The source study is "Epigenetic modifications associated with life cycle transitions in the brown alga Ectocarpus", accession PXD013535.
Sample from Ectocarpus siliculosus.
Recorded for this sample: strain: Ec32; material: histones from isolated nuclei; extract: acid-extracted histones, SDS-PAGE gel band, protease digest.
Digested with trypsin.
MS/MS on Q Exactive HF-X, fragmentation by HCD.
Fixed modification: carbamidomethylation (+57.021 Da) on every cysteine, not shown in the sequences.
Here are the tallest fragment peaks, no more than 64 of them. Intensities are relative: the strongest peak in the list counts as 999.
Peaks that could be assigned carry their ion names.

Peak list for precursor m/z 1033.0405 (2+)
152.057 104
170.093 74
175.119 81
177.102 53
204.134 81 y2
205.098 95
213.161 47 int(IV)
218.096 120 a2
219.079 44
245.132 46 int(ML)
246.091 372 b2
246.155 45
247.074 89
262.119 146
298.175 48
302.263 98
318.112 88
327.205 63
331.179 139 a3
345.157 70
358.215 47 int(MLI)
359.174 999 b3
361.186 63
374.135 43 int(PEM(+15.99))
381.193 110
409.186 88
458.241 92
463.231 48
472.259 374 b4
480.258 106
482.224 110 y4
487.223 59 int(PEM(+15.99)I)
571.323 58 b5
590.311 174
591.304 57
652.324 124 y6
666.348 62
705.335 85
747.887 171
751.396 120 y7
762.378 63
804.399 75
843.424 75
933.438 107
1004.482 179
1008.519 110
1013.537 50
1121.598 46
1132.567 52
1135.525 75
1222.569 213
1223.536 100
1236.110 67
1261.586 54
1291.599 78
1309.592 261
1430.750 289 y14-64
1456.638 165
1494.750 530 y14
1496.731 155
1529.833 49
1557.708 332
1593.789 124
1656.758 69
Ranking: {"NMLIVPEM(+15.99)IGSIVGIYN(+0.98)GK": "fairly high, 95%"}
Chemical formula: C92H153N21O28S2
Monoisotopic mass: 2064.0635 Da
Protein's organism: Ectocarpus siliculosus
Residues the ladder does not order: N1-M2, P6-I12, G14-I15, Y16-N17, G18-K19